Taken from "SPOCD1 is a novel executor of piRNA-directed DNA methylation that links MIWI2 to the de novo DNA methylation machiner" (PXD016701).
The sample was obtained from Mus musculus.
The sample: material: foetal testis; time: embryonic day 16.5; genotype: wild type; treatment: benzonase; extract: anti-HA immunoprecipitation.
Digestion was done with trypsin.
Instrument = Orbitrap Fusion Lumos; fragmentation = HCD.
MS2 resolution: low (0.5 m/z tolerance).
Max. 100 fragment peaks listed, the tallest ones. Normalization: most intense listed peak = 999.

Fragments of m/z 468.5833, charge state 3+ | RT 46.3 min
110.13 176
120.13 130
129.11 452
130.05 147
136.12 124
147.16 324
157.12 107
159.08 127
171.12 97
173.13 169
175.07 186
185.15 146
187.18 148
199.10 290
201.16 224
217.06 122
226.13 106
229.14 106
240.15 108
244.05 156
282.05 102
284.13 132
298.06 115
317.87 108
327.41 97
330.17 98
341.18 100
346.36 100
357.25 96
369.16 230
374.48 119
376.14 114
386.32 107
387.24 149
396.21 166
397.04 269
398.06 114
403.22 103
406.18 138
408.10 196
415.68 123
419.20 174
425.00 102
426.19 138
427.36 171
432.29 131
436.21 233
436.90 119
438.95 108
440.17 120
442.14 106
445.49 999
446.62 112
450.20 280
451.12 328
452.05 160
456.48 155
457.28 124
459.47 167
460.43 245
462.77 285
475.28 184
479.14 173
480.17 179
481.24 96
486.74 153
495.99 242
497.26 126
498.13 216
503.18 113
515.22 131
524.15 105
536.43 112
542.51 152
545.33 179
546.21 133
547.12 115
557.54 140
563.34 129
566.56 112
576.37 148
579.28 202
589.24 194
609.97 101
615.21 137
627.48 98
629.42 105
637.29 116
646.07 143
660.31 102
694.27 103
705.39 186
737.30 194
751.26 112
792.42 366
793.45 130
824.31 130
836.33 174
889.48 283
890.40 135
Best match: QGDLTPSETSLKK (prob. 99%)
Mods: none | Calculated monoisotopic mass: 1402.7304 Da | Precursor mass error: -1.6 ppm | Share of listed intensity explained: 25% | Cleavages seen: 8 of 12 | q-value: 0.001 | From protein: Terminal uridylyltransferase 4 (Tut4, B2RX14) | Location: 836-848 | Observed mass: 1402.728 Da | Order not fixed by the main ion series: Q1-G2, D3-L4, S10-K12
Explained peaks: 445.49 [y8++]; 129.11 [y1-H2O]; 792.42 [y7]; 147.16 [y1]; 889.48 [y8]; 495.99 [y9++]; 705.39 [y6]; 475.28 [y4]; 396.21 [b4-H2O]; 576.37 [y5]; 890.40 [y8 isotope]; 515.22 [b5]; 793.45 [y7 isotope]; 497.26 [b5-H2O]; 629.42 [b12++ or y12-H2O++]; 609.97 [y11++]